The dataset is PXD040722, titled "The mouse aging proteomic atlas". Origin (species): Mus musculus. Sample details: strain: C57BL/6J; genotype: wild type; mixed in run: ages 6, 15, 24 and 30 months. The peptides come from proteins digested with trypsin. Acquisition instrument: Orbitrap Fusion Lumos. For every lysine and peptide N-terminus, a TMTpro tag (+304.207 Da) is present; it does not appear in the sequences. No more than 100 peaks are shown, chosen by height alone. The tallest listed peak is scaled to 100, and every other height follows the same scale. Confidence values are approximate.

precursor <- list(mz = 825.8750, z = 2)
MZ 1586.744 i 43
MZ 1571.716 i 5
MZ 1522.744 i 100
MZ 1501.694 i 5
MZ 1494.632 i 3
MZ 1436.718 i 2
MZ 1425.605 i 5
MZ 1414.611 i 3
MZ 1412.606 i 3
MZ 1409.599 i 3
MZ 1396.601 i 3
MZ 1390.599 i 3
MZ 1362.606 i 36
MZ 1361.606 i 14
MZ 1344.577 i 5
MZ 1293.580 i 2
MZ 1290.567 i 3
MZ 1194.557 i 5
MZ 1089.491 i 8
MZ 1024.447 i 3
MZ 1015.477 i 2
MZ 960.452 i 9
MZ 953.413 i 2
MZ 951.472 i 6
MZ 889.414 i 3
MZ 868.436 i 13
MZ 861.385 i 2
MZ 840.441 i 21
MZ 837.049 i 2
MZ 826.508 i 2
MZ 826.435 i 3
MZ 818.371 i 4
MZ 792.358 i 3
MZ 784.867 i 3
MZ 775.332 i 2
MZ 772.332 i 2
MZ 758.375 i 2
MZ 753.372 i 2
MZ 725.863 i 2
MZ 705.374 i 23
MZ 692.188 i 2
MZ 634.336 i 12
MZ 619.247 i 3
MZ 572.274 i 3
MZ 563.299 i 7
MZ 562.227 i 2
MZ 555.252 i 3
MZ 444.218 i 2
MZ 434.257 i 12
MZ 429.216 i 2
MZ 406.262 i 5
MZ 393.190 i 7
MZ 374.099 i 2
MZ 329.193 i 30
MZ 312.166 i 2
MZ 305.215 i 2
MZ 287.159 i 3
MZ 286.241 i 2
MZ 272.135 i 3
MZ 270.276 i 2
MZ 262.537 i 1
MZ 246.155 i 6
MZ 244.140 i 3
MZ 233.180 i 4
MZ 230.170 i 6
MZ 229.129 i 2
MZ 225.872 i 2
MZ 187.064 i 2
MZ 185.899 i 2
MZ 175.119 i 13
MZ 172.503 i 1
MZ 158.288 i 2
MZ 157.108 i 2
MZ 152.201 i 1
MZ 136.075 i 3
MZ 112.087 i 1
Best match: EEAAYM[Oxidation]QDM[Oxidation]AR [confident]
Chemical formula: C61[13C]7H108N16[15N]2O25S2
Monoisotopic mass: 1649.7350 Da
Precursor error: +0.3 ppm
Share of listed intensity explained: 36%
Bond coverage: 9 of 10
Protein match: Uncharacterized aarF domain-containing protein kinase 5 (Adck5, Q80V03)
Protein's organism: Mus musculus
Order not fixed by the main ion series: Q7-D8
Fragment assignments:
175.12: y1
246.16: y2
393.19: y3
434.26: b1
563.30: b2
634.34: b3
705.37: b4
868.44: b5
1015.48: b6
157.11: y1-H2O
229.13: y2-NH3
329.19: y3-CH4SO
444.22: y4-CH4SO
572.27: y5-CH4SO
619.25: y5-NH3
953.41: y8-CH4SO
1024.45: y9-CH4SO
951.47: b6-CH4SO
1194.56: b8-CH4SO
406.26: a1
840.44: a5
112.09: Imm-R-NH3
136.08: Imm-Y
305.22: cleaved tag